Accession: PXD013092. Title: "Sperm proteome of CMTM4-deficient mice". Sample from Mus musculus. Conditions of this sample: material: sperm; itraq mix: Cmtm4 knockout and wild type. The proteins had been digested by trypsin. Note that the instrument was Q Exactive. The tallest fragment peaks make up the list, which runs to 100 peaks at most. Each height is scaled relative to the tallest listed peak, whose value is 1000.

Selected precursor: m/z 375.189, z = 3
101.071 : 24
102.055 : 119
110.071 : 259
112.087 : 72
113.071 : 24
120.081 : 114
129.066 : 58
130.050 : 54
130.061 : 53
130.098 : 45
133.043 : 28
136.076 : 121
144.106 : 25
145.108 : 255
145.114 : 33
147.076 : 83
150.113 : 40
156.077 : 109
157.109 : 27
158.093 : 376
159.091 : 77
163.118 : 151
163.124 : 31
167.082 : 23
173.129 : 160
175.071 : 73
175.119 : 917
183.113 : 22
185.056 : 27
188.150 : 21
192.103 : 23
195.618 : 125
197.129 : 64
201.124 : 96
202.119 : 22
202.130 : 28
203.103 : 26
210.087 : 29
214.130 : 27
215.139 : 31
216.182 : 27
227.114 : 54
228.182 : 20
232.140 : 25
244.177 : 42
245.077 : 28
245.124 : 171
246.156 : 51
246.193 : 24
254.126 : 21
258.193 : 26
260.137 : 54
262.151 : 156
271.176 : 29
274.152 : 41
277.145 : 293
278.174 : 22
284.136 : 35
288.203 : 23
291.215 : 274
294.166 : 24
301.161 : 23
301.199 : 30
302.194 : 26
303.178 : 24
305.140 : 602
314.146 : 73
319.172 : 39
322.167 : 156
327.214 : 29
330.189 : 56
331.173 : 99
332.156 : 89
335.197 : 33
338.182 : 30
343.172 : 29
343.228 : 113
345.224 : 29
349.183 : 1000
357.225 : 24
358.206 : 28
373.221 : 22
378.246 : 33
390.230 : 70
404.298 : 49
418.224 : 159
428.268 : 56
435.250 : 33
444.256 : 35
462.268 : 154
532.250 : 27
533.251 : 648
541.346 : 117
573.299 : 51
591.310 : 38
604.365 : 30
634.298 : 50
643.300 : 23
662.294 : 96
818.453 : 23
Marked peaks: y1 +R 175.119 | y2 +S 262.151 | y3 +S 349.183 | y4 +I 462.268 | y5 +E 591.310 | b1 +(itraq4)-C(cam) 305.140 | b2 +I 418.224 | b3 +D 533.251 | b4 +E 662.294 | y1-H2O 157.109 | y1-NH3 158.093 | y2-NH3 245.124 | y3-H2O 331.173 | y3-NH3 332.156 | y4-H2O 444.256 | y5-H2O 573.299 | a1 277.145 | a2 390.230 | a4 634.298 | internal SS-CO 147.076 | internal IS-CO 173.129 | internal SS 175.071 | internal IS-H2O 183.113 | internal IS 201.124 | internal DE 245.077 | imm(E) 102.055 | imm(R-NH3) 112.087 | imm(C(cam)) 133.043 | intact tag 145.108
Best hit: (itraq4)-C(cam)IDEISSR (0.99)
Modified residues: an iTRAQ 4-plex tag on the N-terminus and carbamidomethylation on C1
Explained intensity: 62%
Cleavages seen: 7 of 7
Organism: Mus musculus
Observed mass: 1122.545 Da
Order not shown by the fragments: none